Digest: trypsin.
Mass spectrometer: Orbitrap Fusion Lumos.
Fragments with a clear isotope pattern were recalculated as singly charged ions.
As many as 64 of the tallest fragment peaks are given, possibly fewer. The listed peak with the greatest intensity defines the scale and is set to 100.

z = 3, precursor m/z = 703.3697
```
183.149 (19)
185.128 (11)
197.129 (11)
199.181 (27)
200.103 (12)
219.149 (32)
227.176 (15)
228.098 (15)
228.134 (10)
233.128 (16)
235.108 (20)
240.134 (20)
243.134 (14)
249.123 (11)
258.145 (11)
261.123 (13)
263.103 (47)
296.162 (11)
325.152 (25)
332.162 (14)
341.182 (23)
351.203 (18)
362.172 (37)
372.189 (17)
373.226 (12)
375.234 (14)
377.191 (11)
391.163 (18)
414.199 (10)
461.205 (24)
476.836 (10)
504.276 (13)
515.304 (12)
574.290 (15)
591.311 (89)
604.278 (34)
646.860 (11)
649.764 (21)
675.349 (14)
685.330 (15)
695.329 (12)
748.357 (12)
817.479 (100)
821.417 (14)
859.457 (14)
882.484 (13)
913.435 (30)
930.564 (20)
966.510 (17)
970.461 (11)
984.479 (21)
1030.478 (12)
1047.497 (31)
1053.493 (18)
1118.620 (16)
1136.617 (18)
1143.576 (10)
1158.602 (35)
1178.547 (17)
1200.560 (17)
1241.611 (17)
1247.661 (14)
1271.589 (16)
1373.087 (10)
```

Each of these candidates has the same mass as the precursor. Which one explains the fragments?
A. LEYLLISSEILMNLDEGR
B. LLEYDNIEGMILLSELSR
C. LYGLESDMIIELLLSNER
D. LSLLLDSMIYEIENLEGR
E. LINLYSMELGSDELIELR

Option B, LLEYDNIEGMILLSELSR. The matched b and y ions number 1 for A, 12 for B, 0 for C, 0 for D and 1 for E.

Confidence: 0.99
Peak annotations:
a2	199.181
b2	227.176
y5²⁺	296.162
y3	375.234
int(NIEG)	414.199
y4	504.276
y5-NH3	574.290
y5	591.311
b6	748.357
y7	817.479
y8	930.564
b9-NH3	1030.478
b9	1047.497
y10	1118.620
b10	1178.547
y11	1247.661